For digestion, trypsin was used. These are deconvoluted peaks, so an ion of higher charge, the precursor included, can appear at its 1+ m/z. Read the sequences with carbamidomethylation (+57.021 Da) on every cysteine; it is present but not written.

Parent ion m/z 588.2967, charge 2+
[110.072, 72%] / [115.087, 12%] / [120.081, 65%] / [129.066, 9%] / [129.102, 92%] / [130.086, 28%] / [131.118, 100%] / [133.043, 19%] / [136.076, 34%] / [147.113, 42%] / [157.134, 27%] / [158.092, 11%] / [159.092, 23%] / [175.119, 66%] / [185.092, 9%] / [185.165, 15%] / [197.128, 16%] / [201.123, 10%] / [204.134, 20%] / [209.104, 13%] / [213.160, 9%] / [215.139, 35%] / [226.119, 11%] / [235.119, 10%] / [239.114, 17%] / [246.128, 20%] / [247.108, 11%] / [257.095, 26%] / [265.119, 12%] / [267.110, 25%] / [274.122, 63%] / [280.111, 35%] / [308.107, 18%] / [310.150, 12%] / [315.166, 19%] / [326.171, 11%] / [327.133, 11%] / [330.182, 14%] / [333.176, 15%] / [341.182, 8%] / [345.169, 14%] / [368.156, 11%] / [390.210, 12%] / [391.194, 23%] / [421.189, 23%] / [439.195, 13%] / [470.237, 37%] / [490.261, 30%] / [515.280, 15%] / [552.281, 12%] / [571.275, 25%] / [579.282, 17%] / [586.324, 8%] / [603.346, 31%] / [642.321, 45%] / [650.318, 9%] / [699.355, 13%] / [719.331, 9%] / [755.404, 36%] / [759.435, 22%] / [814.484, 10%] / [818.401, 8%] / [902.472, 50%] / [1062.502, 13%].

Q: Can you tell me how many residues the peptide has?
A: The peptide has 10 residues.

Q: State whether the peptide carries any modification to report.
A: No, none to report.

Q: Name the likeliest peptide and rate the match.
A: {"LCFLATHEGK": "99%"}

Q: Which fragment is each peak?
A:
110.072: H immonium
120.081: F immonium
129.102: y1-H2O
130.086: y1-NH3
133.043: C(cam) immonium
147.113: y1
204.134: y2
246.128: a2
274.122: b2
310.150: int(ATH)
315.166: y3-H2O
333.176: y3
368.156: int(THE)
421.189: b3
439.195: int(ATHE)
470.237: y4
642.321: y6
755.404: y7
902.472: y8
1062.502: y9

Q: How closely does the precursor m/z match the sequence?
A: Calculated m/z 588.2975 implies an error of -1.4 ppm.

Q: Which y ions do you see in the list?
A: y1, y2, y3, y4, y6, y7, y8 and y9.